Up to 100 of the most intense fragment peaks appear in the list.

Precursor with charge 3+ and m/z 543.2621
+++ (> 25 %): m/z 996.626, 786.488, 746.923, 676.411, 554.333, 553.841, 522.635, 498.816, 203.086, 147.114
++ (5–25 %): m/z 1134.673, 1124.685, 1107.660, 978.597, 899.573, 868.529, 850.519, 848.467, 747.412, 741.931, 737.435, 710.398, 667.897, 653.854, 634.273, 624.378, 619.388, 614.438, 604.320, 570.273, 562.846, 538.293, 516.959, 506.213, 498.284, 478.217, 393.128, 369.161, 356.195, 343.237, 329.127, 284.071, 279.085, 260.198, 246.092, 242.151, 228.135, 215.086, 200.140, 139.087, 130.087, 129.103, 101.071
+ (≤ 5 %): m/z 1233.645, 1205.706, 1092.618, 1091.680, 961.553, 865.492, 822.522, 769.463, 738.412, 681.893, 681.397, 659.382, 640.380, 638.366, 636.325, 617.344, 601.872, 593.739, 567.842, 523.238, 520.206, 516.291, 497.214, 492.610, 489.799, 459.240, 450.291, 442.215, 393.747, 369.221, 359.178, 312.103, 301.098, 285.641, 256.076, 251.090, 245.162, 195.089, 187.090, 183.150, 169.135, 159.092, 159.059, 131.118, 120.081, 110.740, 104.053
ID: GHYHEDWNFVPVK - 90%
Mods: none | Elemental formula: C77H102N20O20 | Error: +4.0 ppm | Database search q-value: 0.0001 | Neutral mass: 1626.764 Da
Annotation:
mz,ion
120.081,F immonium
129.103,y1-H2O
130.087,y1-NH3
147.114,y1
159.092,W immonium
195.089,b2
343.237,y3
520.206,b8²⁺
593.739,b9²⁺
634.273,b10-H2O²⁺

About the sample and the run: Sample organism: Acididesulfobacillus acetoxydans. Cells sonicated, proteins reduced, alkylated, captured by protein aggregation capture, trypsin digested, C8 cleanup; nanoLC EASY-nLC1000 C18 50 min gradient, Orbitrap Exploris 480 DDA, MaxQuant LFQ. Conditions of this sample: strain: DSM 29876; material: cells; medium: anoxic basal medium with glycerol and yeast extract; time: mid-exponential phase; treatment: sulfate as electron acceptor (20 mM sulfate). Enzymatic digestion was performed using trypsin. MS2 spectra: HCD, acquired on Orbitrap Exploris 480.